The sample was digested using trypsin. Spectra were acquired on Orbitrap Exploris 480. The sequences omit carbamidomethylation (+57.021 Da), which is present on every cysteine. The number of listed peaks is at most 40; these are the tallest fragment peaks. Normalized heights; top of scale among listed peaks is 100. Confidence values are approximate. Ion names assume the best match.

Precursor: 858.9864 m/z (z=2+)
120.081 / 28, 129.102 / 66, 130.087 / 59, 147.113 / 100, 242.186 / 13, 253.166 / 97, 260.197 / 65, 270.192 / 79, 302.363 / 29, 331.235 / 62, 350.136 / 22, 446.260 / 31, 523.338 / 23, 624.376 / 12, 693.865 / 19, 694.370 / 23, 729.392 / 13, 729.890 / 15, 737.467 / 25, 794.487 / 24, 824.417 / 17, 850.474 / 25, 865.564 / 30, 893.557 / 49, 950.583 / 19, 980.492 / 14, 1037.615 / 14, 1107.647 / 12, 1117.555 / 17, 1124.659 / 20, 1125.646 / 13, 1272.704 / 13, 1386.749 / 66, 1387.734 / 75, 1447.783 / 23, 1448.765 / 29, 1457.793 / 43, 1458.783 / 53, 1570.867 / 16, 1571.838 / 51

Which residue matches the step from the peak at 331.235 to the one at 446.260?
The residue mass of aspartate (D) is 115.027, which matches the gap of 115.025.

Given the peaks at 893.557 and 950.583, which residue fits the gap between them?
Gap: 57.026 | Match: glycine (G) | Residue mass: 57.021

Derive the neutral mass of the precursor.
1715.958 Da, i.e. (m/z − 1.00728) × 2.

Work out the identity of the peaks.
y1 (147.113); y2 (260.197); y3 (331.235); y4 (446.260); y8 (824.417); y10 (980.492); y15 (1447.783); b2 (270.192); b5 (523.338); b6 (624.376); b7 (737.467); b8 (794.487); b9 (893.557); b10 (950.583); b11 (1037.615); b12 (1124.659); b14 (1386.749); b14^2 (693.865); b15 (1457.793); b15^2 (729.392); b16 (1570.867); y1-H2O (129.102); y1-NH3 (130.087); y2-H2O (242.186); b2-NH3 (253.166); a9 (865.564); precursor-NH3^2 (850.474); internal-SFD (350.136); imm F (120.081); b14^2 M+1 (694.370); b15^2 M+1 (729.890)

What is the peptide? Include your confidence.
LRPGVTLGVGSSFDALK
Confidence in the match: 99%
Close rivals: nothing close